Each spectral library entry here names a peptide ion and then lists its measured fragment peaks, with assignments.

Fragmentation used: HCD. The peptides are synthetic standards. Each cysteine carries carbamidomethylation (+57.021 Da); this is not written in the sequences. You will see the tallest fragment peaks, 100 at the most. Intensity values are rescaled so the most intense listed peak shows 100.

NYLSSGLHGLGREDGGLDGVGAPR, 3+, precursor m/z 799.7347
110.071 10 imm. H
120.081 7
129.103 17
136.076 22 imm. Y
147.112 6
175.119 10 y1
183.149 6
185.165 6
201.122 5 internal-LS
226.119 7 internal-GAP
228.134 5 internal-GLG
233.093 9
244.166 7
250.119 79 a2
255.147 5 y2-NH3
278.113 40 b2
346.177 5
391.197 33 b3
555.284 7
556.321 38 y6
614.325 7
640.662 5
640.997 9
669.671 17 y21+++
678.340 13 y14++
700.352 5
707.365 21 y22+++
707.701 32 y22+++ iso1
720.367 5
734.030 5
734.874 6 y15++
735.380 7 y15++ iso1
750.370 12 b14++
752.405 19
759.054 5
759.382 8
761.716 6 y23+++
763.390 35 y16++
765.050 5
765.379 13
768.389 9
768.904 7
772.403 6
778.381 10
782.401 10
788.063 5
788.397 9
789.378 5
790.884 12
793.734 13 precursor-H2O+++
822.897 6
831.921 40 y17++
844.430 5 a8
872.417 6 b8
888.460 11 y18++
898.475 40 y10
908.469 5 y19-NH3++
914.453 5
916.978 24 y19++
917.969 14
921.446 5 b18++
921.951 7 b18++ iso1
932.451 5
949.478 5
950.959 5
952.497 7
958.487 5
960.489 35 y20++
962.463 5
967.490 5
968.469 5
975.497 5
978.955 5
983.507 5
986.475 7
995.001 6 y21-H2O++
995.507 17
1001.984 5
1004.007 100 y21++
1008.521 5
1009.013 7
1010.498 6
1013.507 8 y11
1014.511 10
1022.492 7
1027.497 5
1031.525 6
1036.501 15
1042.527 6 b10
1051.536 5 y22-H2O++
1052.043 8 y22-NH3++
1060.547 56 y22++
1066.549 6
1078.513 5
1084.574 5
1093.556 5
1109.555 8
1142.580 9
1223.627 6
1451.688 9
Confidence in the match: 0.99

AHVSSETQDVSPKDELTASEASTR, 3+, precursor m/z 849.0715
110.071 6 imm. H
129.102 7
133.043 4
136.087 3
166.061 6
175.119 4 y1
181.109 13 a2
186.088 3
192.076 21
209.103 100 b2
209.140 3 internal-HV-CO
226.155 7 internal-PK
237.135 3 internal-HV
272.171 3
286.104 3
289.097 3
308.172 45 b3
318.122 3
345.140 3 internal-TQD
363.200 3 y3
395.203 7 b4
434.234 7 y4
563.286 3 y5
611.279 5 b6
630.234 3
648.251 5
650.311 11 y6
654.334 3 y12++
661.293 4
694.332 3 y13-NH3++
702.850 18 y13++
721.359 11 y7
722.347 4
729.307 4
746.369 10 y14++
747.332 3
774.374 3
785.405 3
787.401 3 y15-NH3++
795.907 11 y15++
805.396 3
806.364 3
811.759 3
812.393 3 a8
816.877 4
817.902 6
819.409 3
819.720 3
820.067 3
822.390 21 y8
823.404 8
825.390 11 y23+++
831.369 3
834.766 6
835.112 4
835.423 5
837.411 5
840.391 5 b8
843.086 6
843.424 16
853.421 5 y16++
907.995 3
908.495 4
935.475 9 y9
955.416 13 b9
967.971 8 y18++
968.453 6
968.986 3
977.539 9
978.530 3
981.987 3
986.056 12
1023.508 3
1028.558 4
1032.480 3 y19++
1036.575 3
1037.086 8
1054.494 7 b10
1056.483 3 b20++
1064.526 9 y10
1076.000 12 y20++
1087.552 3
1092.068 3
1100.598 3
1102.019 3
1110.520 5 y21-H2O++
1119.524 51 y21++
1141.517 7 b11
1160.055 5 y22-H2O++
1161.044 6
1169.063 49 y22++
1179.548 15 y11
1303.563 3
1307.659 3 y12
1308.629 3
1404.704 20 y13
1405.688 13
1491.753 16 y14
1492.710 11
1594.699 3
Confidence in the match: 0.99

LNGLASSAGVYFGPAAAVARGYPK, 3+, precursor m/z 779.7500
110.071 39
120.081 58 imm. F
129.102 83 y1-H2O
130.086 14 y1-NH3
136.076 71 imm. Y
141.101 22
143.117 20
147.113 27 y1
155.081 18
159.076 16
159.091 22
169.097 22
169.132 15
171.112 15
172.071 18
173.127 21
175.119 40
183.113 31
183.149 35
187.107 17
197.128 16
199.106 21
200.139 13 a2
201.122 18
211.107 18 b2-NH3
211.144 23
212.102 13
215.138 17
216.098 12 internal-SAG
226.119 31 internal-GPA
226.154 15 y2-H2O
227.103 24
228.134 64 b2
233.128 14
240.134 35 internal-PAA
242.149 15 internal-GLA
244.166 53 y2
261.124 17
267.145 17 b3-H2O
268.129 14 b3-NH3
270.143 13
283.142 14
285.156 100 b3
297.155 16 internal-GPAA
311.171 13 internal-PAAA
332.108 16
339.165 19
353.218 40
355.160 13
356.193 20 internal-NGLA
369.185 16
370.244 14
386.212 20
412.198 12
466.192 18
484.201 26
502.215 13
550.814 24 y11++
579.325 23 y12++
597.283 12
635.846 14
636.340 12
652.859 17 y13++
684.369 16
691.384 20 y6
702.358 18
734.388 33 y14++
767.927 12
784.435 36
790.453 17 y7
812.433 22 y16++
831.960 28
840.970 28
848.449 13
858.948 14
861.495 24 y8
881.484 13
881.986 17
905.490 66
909.483 28
914.478 13
932.533 24 y9
935.489 19
937.493 16 b20++
941.479 17
946.510 14
955.024 47
970.499 12 y20++
971.004 21 y20++ iso1
1003.534 17
1012.538 44
1029.560 16
1077.066 32
1085.542 13
1100.618 61 y11
1120.568 42
1157.642 95 y12
1304.708 53 y13
1305.695 29
1467.788 40 y14
Confidence in the match: 0.99